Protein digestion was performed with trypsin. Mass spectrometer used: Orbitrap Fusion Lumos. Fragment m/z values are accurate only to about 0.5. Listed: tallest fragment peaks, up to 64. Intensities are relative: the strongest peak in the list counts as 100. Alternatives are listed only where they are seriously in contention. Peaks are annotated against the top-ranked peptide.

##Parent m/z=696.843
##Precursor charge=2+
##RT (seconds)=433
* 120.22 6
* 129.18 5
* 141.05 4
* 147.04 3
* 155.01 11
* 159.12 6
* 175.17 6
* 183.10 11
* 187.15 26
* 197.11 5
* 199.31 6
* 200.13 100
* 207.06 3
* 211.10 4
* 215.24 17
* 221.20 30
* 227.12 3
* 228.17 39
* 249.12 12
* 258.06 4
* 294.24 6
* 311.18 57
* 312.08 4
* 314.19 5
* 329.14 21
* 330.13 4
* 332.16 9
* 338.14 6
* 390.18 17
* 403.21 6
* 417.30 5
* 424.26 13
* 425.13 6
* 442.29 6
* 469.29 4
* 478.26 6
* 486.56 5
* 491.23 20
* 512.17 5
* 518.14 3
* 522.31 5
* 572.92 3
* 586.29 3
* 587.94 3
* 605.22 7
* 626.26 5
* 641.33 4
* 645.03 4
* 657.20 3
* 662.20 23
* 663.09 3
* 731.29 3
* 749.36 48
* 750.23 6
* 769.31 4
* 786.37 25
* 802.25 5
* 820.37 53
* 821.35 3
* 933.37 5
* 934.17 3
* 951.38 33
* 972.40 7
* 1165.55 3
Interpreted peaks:
147.04 → y1 +K
390.18 → y4 +GGE
491.23 → y5 +T
605.22 → y6 +N
662.20 → y7 +G
332.16 → y7++
749.36 → y8 +S
820.37 → y9 +A
951.38 → y10 +M
1165.55 → y12 +TI
228.17 → b2 +NI
329.14 → b3 +T
442.29 → b4 +I
129.18 → y1-H2O
258.06 → y2-H2O
933.37 → y10-H2O
211.10 → b2-NH3
311.18 → b3-H2O
424.26 → b4-H2O
626.26 → b6-H2O
200.13 → a2
663.09 → y7 isotope
750.23 → y8 isotope
821.35 → y9 isotope
934.17 → y10-H2O isotope
Candidate: NITIMASGNTGGEK
How sure: 99%
Molecular formula: C56H97N17O22S | Theoretical neutral mass: 1391.6715 Da | Matched intensity: 64% | Bonds covered: 10 of 13 | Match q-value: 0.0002 | Order not fixed by the main ion series: N1-I2, G11-E13